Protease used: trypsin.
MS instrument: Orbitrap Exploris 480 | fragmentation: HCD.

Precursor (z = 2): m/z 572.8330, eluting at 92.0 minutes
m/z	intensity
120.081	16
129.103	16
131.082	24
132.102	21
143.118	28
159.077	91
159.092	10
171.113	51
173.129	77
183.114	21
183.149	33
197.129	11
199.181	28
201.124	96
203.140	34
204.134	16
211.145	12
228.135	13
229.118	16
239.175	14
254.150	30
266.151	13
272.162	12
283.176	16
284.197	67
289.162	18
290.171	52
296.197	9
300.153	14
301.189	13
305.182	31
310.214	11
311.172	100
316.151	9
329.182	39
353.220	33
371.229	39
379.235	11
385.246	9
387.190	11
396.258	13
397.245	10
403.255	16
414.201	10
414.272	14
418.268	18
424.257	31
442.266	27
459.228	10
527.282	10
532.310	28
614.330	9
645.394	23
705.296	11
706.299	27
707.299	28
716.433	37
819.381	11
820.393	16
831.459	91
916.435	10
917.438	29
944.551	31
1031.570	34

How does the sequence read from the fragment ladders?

In neutral form, the 2+ precursor at m/z 572.8330 has a mass of 1143.651 Da.

The y ions, taken from the C-terminus, build up from water plus a proton (19.018):
y2 204.134: +185.116 = a gap that could be G + K
y3 305.182: +101.048 = T
y4 418.268: +113.086 = L/I
y5 532.310: +114.042 = N
y6 645.394: +113.084 = L/I
y7 716.433: +71.039 = A
y8 831.459: +115.026 = D
y9 944.551: +113.092 = L/I
y10 1031.570: +87.019 = S
Final y -> MH+: 113.09 = L/I

From these steps alone: LSLDALNLT[gap 185.116]. I and L are not distinguished.

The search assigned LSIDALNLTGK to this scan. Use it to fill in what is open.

185.116: GK, 185.116 by calculation
Its calculated mass is 1143.650 Da, and the precursor gives 1143.651.

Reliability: very strong, 99%
Fragment annotation: 129.103 is y1-H2O, 173.129 is a2, 183.114 is b2-H2O, 201.124 is b2, 204.134 is y2, 254.150 is int. LTG-H2O, 272.162 is int. LTG, 296.197 is b3-H2O, 305.182 is y3, 311.172 is int. NLT-H2O, 316.151 is int. SID, 329.182 is int. NLT, 387.190 is int. SIDA, 414.201 is int. DALN, 418.268 is y4, 442.266 is int. LNLT, 532.310 is y5, 645.394 is y6, 716.433 is y7, 831.459 is y8, 944.551 is y9, 1031.570 is y10